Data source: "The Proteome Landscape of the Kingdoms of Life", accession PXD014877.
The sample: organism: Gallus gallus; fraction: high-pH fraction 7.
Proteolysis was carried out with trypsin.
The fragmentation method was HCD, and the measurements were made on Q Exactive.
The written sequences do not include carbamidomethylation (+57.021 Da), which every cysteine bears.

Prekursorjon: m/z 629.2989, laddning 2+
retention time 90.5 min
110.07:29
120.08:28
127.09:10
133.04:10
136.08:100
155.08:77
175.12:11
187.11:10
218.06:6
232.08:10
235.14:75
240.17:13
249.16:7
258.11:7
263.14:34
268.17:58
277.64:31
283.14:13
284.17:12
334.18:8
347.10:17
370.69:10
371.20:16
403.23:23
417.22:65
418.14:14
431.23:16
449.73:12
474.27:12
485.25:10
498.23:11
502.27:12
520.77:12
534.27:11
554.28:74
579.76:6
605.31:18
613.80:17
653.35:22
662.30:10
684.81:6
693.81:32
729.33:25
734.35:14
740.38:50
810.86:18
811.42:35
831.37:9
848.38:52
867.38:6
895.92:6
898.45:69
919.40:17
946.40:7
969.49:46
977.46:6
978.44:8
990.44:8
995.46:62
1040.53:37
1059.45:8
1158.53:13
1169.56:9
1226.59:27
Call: VYFNEAYSHK (99%)
Precursor error: +0.5 ppm; Explained intensity: 30%; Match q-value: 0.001; Measured neutral mass: 1256.583 Da; Peptide ends: one end was not made by the enzyme; Residues the ladder does not order: F3-N4, H9-K10
Identified fragments: y2 = 284.17, y3 = 371.20, y4 = 534.27, y5 = 605.31, y6 = 734.35, y8 = 995.46, y8 2+ = 498.23, y9 = 1158.53, y9 2+ = 579.76, b2 = 263.14, y7-NH3 = 831.37, y8-NH3 = 978.44, a2 = 235.14, immonium H = 110.07, immonium F = 120.08, immonium Y = 136.08